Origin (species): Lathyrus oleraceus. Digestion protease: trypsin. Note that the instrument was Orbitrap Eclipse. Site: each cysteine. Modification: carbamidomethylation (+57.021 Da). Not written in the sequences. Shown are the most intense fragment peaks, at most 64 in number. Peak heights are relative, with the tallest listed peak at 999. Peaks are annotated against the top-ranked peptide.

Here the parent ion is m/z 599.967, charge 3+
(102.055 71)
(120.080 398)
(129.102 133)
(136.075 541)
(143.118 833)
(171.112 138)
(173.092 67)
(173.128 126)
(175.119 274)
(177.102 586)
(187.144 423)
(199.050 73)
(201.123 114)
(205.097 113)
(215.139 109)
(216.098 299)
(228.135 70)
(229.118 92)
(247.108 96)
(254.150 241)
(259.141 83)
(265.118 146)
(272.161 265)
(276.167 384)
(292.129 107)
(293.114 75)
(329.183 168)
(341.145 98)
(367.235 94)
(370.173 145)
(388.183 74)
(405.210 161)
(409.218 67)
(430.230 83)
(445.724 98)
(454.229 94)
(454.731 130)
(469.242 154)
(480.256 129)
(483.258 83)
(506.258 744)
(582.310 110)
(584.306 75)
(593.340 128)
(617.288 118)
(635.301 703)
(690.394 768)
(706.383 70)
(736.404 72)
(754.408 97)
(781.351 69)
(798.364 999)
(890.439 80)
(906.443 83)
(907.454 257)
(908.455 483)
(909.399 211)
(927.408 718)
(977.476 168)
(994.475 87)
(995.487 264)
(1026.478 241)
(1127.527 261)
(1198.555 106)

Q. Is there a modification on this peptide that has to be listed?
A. None.

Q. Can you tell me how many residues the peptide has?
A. Peptide length = 16 residues.

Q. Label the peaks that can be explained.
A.
- y1, 175.119
- y2, 276.167
- y3, 405.210
- y4, 506.258
- y5, 635.301
- y6, 798.364
- y7, 927.408
- y8, 1026.478
- y9, 1127.527
- y10, 1198.555
- b2, 171.112
- b3, 272.161
- y2-NH3, 259.141
- y3-NH3, 388.183
- y5-H2O, 617.288
- y7-H2O, 909.399
- b3-H2O, 254.150
- b4-H2O, 367.235
- b8-H2O, 754.408
- a2, 143.118
- int(TA), 173.092
- int(TV-CO), 173.128
- int(IT-CO), 187.144
- int(TV), 201.123
- int(IT), 215.139
- int(NT), 216.098
- int(IN), 228.135
- int(VE), 229.118
- int(EY-CO), 265.118
- int(EY), 293.114
- int(TIN), 329.183
- int(TINT), 430.230
- imm E, 102.055
- imm Y, 136.075

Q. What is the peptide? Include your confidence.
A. GITINTATVEYETETR 99%

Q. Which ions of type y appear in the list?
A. y1, y2, y3, y4, y5, y6, y7, y8, y9 and y10.

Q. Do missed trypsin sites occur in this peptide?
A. No.

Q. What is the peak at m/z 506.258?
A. You are looking at y4 at m/z 506.258, which corresponds to the last 4 residues (TETR), charge 1+.

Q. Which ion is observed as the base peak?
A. The peak at m/z 798.364 is the ion y6, which here means the last 6 residues (YETETR), charge 1+.